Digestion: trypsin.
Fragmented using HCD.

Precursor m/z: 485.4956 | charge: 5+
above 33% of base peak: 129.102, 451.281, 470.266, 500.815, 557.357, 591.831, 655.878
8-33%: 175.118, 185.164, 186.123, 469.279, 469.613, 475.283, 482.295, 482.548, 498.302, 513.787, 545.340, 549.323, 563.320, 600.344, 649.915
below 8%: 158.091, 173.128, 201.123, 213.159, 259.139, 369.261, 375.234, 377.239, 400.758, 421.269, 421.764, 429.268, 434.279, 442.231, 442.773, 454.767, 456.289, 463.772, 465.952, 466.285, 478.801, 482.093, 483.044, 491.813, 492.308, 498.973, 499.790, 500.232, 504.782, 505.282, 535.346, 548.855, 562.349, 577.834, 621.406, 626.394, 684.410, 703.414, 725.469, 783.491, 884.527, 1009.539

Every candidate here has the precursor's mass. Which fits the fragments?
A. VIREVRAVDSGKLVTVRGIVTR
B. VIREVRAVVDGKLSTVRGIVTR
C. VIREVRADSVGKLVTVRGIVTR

C: VIREVRADSVGKLVTVRGIVTR. Ion types: b and y; matched: 17 for A, 9 for B and 19 for C.

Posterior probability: 99%
Fragment matches:
175.118,y1
375.234,y3
545.340,y5
400.758,y7 2+
451.281,y8 2+
500.815,y9 2+
557.357,y10 2+
621.406,y11 2+
649.915,y12 2+
213.159,b2
369.261,b3
498.302,b4
377.239,b6 2+
470.266,b8 2+
513.787,b9 2+
563.320,b10 2+
591.831,b11 2+
655.878,b12 2+
475.283,b13 3+
158.091,y1-NH3
259.139,y2-NH3
684.410,y6-NH3
884.527,y8-NH3
491.813,y9-H2O 2+
1009.539,b9-NH3
504.782,b9-H2O 2+
703.414,b13-H2O 2+
185.164,a2
482.093,precursor-NH3 5+
173.128,int. VT-CO
186.123,int. GK
201.123,int. VT
456.289,int. VTVR
505.282,b9-H2O 2+ isotope